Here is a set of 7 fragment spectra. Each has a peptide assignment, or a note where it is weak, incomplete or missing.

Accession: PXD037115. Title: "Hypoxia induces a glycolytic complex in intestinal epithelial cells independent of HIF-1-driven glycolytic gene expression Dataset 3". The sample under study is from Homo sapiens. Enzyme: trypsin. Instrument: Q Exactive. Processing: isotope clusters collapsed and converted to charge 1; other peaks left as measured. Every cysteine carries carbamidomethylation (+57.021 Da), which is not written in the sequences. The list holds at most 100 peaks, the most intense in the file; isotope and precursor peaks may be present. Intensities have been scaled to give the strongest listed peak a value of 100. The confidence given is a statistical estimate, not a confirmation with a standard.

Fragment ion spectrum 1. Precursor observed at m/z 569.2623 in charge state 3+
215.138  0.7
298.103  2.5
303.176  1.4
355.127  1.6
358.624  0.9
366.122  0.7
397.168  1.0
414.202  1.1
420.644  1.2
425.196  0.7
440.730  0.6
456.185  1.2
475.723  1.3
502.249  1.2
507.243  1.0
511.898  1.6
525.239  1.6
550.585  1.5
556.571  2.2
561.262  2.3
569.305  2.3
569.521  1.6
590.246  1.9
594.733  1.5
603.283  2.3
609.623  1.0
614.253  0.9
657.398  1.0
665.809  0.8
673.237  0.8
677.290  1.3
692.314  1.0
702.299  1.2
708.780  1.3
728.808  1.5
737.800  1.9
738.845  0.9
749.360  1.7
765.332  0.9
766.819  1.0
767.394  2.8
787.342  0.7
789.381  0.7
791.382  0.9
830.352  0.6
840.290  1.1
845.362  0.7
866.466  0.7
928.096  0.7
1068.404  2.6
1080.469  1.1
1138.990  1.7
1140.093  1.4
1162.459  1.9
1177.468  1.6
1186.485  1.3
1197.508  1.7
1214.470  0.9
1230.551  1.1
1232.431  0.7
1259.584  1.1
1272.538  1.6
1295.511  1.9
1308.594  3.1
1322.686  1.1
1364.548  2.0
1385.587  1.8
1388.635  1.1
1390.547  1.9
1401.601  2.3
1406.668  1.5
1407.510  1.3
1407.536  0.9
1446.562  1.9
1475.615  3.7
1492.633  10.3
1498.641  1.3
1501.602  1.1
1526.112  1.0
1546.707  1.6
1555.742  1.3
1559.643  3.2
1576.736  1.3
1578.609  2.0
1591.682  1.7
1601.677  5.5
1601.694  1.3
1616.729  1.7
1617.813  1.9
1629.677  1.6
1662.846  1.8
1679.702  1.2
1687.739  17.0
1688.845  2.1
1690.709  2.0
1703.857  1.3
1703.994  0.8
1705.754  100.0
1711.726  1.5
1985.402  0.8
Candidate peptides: {"NVQAEEMVEFSSGLK with a potassium ion in place of a proton (+37.956 Da) (unlocalised)": 0.30, "something unlisted": 0.70}
What each peak is: [(767.394, "y7"), (866.466, "y8"), (1492.633, "y13"), (1591.682, "y14"), (840.290, "b7"), (1068.404, "b9"), (1446.562, "b13"), (1559.643, "b14"), (1475.615, "y13-NH3"), (787.342, "y14-H2O^2"), (1705.754, "precursor")]

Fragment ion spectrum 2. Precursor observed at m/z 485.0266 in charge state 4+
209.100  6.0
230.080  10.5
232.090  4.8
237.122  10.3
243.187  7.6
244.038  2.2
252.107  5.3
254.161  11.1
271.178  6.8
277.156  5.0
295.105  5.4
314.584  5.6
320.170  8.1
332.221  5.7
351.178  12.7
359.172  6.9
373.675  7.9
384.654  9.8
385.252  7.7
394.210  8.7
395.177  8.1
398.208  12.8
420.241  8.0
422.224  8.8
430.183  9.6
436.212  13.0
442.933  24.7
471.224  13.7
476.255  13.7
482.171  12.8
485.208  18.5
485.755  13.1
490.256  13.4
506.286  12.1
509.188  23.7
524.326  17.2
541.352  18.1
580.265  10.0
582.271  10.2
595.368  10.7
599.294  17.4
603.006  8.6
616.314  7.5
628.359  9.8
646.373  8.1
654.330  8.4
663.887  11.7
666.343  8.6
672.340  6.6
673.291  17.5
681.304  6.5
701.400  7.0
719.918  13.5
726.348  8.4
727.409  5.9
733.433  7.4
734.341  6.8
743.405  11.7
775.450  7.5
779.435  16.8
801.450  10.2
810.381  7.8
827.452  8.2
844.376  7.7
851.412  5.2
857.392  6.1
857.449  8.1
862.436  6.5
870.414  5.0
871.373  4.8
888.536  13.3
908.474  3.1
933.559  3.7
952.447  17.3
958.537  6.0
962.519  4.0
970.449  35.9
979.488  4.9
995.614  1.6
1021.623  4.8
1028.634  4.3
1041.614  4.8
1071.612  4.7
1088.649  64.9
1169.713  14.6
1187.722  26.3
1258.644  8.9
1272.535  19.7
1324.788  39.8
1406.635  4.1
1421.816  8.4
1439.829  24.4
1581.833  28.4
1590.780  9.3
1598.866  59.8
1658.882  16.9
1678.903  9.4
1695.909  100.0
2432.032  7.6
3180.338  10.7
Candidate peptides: {"IKPCNHVLSLSFPIRR": 0.99}
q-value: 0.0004
Residues whose order the peaks leave open: I1-K2, S11-F12, P13-R16
What each peak is: [(541.352, "y4"), (271.178, "y4^2"), (775.450, "y6"), (888.536, "y7"), (1088.649, "y9"), (1187.722, "y10"), (1324.788, "y11"), (719.918, "y12^2"), (1598.866, "y13"), (1695.909, "y14"), (962.519, "b8"), (524.326, "y4-NH3"), (958.537, "y8-NH3"), (1071.612, "y9-NH3"), (1169.713, "y10-H2O"), (1421.816, "y12-NH3"), (1581.833, "y13-NH3"), (1678.903, "y14-NH3"), (351.178, "internal NHV"), (509.188, "internal PCNH")]

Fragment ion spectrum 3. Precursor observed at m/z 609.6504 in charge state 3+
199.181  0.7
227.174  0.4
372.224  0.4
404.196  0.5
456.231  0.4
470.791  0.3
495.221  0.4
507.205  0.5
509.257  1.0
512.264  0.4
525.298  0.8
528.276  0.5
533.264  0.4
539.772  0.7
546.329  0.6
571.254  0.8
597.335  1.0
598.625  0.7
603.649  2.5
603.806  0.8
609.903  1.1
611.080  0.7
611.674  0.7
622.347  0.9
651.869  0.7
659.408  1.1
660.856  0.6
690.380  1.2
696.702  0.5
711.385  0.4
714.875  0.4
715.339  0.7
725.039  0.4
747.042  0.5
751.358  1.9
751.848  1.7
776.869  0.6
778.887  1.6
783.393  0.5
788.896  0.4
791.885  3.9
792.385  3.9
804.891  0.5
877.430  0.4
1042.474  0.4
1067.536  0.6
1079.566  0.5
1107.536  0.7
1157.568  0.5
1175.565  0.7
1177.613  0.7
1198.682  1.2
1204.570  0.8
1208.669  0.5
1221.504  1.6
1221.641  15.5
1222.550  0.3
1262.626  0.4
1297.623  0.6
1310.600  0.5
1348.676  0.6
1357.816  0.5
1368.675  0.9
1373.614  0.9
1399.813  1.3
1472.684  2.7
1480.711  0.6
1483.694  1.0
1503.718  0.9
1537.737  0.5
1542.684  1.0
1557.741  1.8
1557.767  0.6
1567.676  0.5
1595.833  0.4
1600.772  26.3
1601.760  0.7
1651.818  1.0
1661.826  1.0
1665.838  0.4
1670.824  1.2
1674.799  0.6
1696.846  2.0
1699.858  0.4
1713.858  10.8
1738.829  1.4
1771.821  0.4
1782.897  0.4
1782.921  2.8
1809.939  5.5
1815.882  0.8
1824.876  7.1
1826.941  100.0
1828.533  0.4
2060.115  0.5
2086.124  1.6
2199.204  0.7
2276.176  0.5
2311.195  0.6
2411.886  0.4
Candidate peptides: {"IIVDELKQEVISTSSK and a potassium ion in place of a proton (+37.956 Da), position not fixed by the fragments": 0.40, "something unlisted": 0.60}
What each peak is: [(509.257, "y5"), (622.347, "y6"), (751.358, "y13^2"), (1600.772, "y14"), (1713.858, "y15"), (227.174, "b2"), (1483.694, "y13-H2O"), (791.885, "y14-H2O^2"), (1696.846, "y15-NH3"), (788.896, "b14-NH3^2"), (199.181, "a2"), (603.649, "precursor-H2O^3"), (1826.941, "precursor"), (792.385, "y14-H2O^2 iso1")]

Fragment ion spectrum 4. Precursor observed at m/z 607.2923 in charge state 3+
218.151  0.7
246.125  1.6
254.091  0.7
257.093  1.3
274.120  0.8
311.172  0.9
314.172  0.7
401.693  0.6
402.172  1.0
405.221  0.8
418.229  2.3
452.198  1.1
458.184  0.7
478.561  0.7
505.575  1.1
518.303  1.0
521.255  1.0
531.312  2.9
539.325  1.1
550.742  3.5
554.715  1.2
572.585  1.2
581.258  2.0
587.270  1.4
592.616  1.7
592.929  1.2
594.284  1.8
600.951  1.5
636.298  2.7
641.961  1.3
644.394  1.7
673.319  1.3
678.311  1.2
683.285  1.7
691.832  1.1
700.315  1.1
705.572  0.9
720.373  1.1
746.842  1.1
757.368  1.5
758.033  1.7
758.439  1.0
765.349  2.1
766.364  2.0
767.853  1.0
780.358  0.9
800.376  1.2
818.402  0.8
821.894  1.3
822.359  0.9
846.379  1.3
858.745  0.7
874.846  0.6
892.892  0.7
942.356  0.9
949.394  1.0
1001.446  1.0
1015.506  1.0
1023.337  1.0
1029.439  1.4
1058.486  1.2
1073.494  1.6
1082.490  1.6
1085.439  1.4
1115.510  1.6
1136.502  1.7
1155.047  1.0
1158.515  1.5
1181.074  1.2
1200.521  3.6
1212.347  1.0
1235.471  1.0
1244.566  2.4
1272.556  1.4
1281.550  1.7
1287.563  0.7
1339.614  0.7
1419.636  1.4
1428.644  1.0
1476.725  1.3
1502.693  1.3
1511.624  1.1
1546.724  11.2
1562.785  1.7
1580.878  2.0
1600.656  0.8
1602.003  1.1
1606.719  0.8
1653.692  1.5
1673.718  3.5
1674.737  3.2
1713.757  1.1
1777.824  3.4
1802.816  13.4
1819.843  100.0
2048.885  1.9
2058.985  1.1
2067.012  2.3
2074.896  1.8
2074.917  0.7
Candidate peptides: {"CLFQLETVAVTQMNK plus a potassium ion in place of a proton (+37.956 Da), site not determined": 0.40, "something unlisted": 0.60}
What each peak is: [(720.373, "y6"), (1158.515, "y10"), (636.298, "y11^2"), (1546.724, "y13"), (274.120, "b2"), (1029.439, "b8"), (1428.644, "b12"), (1673.718, "b14"), (691.832, "y12-NH3^2"), (765.349, "y13-NH3^2"), (821.894, "y14-NH3^2"), (1082.490, "b9-H2O"), (246.125, "a2"), (1001.446, "a8"), (1819.843, "precursor")]

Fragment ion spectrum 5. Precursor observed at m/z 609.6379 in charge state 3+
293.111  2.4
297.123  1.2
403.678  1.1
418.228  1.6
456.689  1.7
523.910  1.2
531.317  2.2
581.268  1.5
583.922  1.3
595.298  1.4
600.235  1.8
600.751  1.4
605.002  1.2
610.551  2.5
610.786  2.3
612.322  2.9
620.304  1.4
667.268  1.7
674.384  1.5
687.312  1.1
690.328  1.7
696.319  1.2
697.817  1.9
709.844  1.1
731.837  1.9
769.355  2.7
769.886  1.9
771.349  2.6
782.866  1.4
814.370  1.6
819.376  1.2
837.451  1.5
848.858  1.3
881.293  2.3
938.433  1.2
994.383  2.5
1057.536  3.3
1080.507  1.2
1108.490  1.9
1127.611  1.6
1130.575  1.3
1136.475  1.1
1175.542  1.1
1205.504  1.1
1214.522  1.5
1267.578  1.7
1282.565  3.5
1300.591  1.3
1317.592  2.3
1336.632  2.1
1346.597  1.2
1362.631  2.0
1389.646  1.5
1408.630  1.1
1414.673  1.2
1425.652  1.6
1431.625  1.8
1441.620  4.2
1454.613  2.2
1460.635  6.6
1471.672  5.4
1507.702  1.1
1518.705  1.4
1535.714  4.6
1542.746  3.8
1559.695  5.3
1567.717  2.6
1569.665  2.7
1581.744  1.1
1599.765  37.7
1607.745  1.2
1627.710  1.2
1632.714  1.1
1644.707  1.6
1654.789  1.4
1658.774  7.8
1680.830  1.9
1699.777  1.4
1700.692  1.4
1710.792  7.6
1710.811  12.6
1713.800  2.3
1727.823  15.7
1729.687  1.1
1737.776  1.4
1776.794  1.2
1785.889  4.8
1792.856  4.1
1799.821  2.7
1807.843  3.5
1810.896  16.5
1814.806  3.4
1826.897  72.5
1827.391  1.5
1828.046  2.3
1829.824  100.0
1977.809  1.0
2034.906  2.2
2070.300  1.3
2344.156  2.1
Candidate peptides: unidentified

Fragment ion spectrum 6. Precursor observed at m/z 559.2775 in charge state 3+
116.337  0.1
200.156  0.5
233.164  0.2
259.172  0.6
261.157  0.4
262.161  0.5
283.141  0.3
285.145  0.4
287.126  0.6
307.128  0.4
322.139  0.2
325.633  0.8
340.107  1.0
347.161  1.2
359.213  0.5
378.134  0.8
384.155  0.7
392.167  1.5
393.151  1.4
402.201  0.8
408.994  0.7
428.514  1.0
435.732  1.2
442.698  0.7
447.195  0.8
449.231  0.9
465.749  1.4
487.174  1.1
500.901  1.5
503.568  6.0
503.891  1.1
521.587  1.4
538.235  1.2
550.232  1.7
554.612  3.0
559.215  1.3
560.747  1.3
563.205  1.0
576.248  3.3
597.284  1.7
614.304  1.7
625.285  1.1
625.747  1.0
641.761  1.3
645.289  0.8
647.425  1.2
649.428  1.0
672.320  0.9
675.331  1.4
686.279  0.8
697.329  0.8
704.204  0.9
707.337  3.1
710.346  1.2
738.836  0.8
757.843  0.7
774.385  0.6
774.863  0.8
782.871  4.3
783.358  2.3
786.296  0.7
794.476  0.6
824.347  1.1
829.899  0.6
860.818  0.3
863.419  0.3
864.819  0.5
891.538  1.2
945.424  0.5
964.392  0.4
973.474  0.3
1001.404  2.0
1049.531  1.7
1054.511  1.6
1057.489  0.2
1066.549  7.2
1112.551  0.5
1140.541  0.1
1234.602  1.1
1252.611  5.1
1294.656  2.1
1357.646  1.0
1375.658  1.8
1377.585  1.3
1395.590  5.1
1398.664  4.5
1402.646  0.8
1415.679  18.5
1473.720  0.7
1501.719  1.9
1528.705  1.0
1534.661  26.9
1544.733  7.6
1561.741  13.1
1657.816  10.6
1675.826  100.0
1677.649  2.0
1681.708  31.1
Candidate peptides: {"LFYADHPFIFLVR, carrying a calcium ion in place of two protons (+37.947 Da) at an undetermined site": 0.30, "something unlisted": 0.70}
What each peak is: [(647.425, "y5"), (891.538, "y7"), (1252.611, "y10"), (1415.679, "y11"), (521.587, "y12^3"), (261.157, "b2"), (393.151, "b6^2"), (645.289, "b10^2"), (1402.646, "b11"), (1501.719, "b12"), (1234.602, "y10-H2O"), (1398.664, "y11-NH3"), (1544.733, "y12-H2O"), (233.164, "a2"), (1473.720, "a12"), (1675.826, "precursor")]

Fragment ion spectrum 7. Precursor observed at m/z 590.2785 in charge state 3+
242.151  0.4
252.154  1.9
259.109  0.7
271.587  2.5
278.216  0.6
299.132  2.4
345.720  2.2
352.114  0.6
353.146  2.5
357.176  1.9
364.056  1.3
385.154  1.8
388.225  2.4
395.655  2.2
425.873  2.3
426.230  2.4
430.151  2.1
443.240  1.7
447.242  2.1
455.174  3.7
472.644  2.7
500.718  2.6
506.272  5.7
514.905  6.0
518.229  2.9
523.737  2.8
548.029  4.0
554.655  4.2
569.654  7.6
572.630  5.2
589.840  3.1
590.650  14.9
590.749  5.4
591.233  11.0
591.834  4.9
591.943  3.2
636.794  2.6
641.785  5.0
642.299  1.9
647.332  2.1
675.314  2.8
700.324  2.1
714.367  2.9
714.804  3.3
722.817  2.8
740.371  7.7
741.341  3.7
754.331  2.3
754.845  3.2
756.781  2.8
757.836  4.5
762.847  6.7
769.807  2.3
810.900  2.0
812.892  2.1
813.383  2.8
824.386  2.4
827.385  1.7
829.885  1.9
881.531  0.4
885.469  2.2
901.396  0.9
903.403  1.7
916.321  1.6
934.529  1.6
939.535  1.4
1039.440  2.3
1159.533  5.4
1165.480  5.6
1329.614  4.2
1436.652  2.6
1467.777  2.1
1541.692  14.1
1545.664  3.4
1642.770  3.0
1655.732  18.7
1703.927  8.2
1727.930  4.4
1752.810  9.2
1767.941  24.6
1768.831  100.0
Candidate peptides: {"INPDGSQSVVEVPYAR plus a calcium ion in place of two protons (+37.947 Da), site not determined": 0.40, "something unlisted": 0.60}
What each peak is: [(506.272, "y4"), (636.794, "y11^2"), (1329.614, "y12"), (722.817, "y13^2"), (1541.692, "y14"), (1655.732, "y15"), (754.331, "y6-H2O"), (762.847, "y14-NH3^2")]